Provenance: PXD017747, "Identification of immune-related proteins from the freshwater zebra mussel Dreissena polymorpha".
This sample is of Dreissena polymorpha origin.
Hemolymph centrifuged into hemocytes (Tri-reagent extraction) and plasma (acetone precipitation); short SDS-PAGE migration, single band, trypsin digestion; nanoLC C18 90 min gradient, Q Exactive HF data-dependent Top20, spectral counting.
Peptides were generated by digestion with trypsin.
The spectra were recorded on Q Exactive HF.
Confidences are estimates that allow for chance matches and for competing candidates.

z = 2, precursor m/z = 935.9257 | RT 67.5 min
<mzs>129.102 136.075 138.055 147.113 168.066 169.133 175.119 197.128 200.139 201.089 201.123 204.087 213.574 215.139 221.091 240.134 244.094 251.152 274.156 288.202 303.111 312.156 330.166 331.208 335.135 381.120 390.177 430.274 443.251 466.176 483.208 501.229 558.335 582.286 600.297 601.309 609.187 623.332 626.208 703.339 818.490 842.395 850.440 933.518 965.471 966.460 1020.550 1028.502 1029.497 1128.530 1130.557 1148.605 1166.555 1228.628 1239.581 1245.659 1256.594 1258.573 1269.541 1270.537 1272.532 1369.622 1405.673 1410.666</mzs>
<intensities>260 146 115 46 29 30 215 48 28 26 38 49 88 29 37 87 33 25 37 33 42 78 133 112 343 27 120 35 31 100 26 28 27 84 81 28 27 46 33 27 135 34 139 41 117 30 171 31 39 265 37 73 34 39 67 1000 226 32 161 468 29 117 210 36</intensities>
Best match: YGNMC[Carbamidomethyl]PQSDFLQVGVR, 0.90
Modifications: carbamidomethylation on C5 | Molecular formula: C80H123N23O25S2 | Theoretical neutral mass: 1869.8502 Da | Mass error: -7.1 ppm | Bonds covered: 12 of 15 | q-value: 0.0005 | Protein: Carboxylic ester hydrolase (DPMN_011865, A0A9D4N4U1) | Position in protein: 88-103 | Observed mass: 1869.837 Da
Fragment matches: 136.075 [imm. Y], 175.119 [y1], 221.091 [b2], 303.111 [internal-GNM], 331.208 [y3], 335.135 [b3], 430.274 [y4], 466.176 [b4], 558.335 [y5], 609.187 [b5-NH3], 623.332 [y11 2+], 626.208 [b5], 703.339 [y12 2+], 818.490 [y7], 933.518 [y8], 1020.550 [y9], 1148.605 [y10], 1228.628 [y11-NH3], 1245.659 [y11], 1405.673 [y12]